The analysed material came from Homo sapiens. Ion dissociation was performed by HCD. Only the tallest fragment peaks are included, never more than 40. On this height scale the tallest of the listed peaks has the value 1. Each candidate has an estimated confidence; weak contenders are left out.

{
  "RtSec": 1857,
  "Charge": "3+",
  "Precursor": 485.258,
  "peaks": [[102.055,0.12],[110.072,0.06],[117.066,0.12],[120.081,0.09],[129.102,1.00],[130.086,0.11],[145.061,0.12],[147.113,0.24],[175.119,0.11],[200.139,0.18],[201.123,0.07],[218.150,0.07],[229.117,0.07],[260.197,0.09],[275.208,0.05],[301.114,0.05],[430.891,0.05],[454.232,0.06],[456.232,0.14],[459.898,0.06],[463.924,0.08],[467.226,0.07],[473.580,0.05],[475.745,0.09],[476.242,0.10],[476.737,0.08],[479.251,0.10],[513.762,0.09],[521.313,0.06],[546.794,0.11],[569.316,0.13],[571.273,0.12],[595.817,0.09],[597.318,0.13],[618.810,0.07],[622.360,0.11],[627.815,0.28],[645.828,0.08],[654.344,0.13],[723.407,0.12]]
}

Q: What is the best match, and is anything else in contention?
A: AKLDSSETTM[Oxidation]VKK, confident, 99%

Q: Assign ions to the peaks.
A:
129.10,y1-H2O
627.82,y11++
147.11,y1
200.14,b2
102.06,Imm-E
723.41,y6
571.27,y10++
130.09,y1-NH3
622.36,y5
479.25,p-H2O+++
513.76,y9++
595.82,y11-CH4SO++
463.92,p-CH4SO+++
618.81,y11-H2O++
467.23,b9++
521.31,y4
275.21,y2

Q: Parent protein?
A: SUMO-activating enzyme subunit 1 (SAE1, Q9UBE0), residues 197 to 209.

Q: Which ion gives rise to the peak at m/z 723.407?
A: m/z 723.407 is identified as y6, representing the last 6 residues (TTMVKK), charge 1+.

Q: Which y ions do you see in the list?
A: y1, y2, y4, y5, y6, y9, y10 and y11.

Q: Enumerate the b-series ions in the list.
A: b2 and b9.